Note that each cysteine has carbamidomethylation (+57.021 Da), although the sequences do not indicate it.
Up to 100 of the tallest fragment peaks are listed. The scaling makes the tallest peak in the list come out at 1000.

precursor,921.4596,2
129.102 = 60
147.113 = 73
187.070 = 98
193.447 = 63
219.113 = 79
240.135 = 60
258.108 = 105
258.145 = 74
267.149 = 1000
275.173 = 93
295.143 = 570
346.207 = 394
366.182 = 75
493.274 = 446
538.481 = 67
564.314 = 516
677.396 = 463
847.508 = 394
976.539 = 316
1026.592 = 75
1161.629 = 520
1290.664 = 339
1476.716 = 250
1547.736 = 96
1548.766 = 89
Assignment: FFAGEEGQEGILAFAQK
Conf.: 0.99
Modifications: none | Chemical formula: C85H124N20O26 | Monoisotopic mass: 1840.8996 Da | Mass error: +2.8 ppm | Protein match: Enoyl-CoA hydratase (RAM_34200, A0A9R0UC17) | Protein positions: 230-246 | Precursor neutral mass: 1840.905 Da | Order taken from the database: G4-E5, G7-Q8, G10-I11
Assignments: 129.102 [y_1-H2O] | 147.113 [y_1] | 187.070 [internal GE] | 219.113 [internal FA] | 258.108 [internal QE] | 258.145 [y_2-NH3] | 267.149 [a_2] | 275.173 [y_2] | 295.143 [b_2] | 346.207 [y_3] | 366.182 [b_3] | 493.274 [y_4] | 564.314 [y_5] | 677.396 [y_6] | 847.508 [y_8] | 976.539 [y_9] | 1161.629 [y_11] | 1290.664 [y_12] | 1476.716 [y_14]

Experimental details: Organism of origin: Amycolatopsis mediterranei S699. Sample details: material: cells. The sample was digested using trypsin. Instrument of acquisition: Q Exactive.